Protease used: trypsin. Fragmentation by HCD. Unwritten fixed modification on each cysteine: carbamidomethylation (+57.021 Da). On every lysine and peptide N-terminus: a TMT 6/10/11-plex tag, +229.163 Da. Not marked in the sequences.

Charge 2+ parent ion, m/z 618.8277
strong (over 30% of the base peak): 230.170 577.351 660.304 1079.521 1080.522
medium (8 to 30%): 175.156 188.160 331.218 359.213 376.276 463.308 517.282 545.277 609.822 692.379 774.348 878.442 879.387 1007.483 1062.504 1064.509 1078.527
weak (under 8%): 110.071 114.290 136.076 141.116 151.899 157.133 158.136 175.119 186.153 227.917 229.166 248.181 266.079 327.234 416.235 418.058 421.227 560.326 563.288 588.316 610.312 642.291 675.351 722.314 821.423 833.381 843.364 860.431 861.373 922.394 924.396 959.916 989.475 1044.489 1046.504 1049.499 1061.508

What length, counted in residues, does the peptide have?
A total of 7 residues.

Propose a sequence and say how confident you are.
EGEDNSK
How sure: 0.99
Competing matches: none in contention

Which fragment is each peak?
376.276 = y1, 463.308 = y2, 577.351 = y3, 692.379 = y4, 821.423 = y5, 878.442 = y6, 359.213 = b1, 416.235 = b2, 545.277 = b3, 660.304 = b4, 774.348 = b5, 861.373 = b6, 560.326 = y3-NH3, 675.351 = y4-NH3, 860.431 = y6-H2O, 642.291 = b4-H2O, 843.364 = b6-H2O, 331.218 = a1, 517.282 = a3, 833.381 = a6, 609.822 = p-H2O²⁺, 610.312 = p-NH3²⁺, 230.170 = cleaved tag

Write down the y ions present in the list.
y1, y2, y3, y4, y5 and y6.

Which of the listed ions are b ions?
b1, b2, b3, b4, b5 and b6.

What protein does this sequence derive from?
Desmoglein-4 (DSG4, Q86SJ6), residues 60 to 66 (shared; other genes: 2).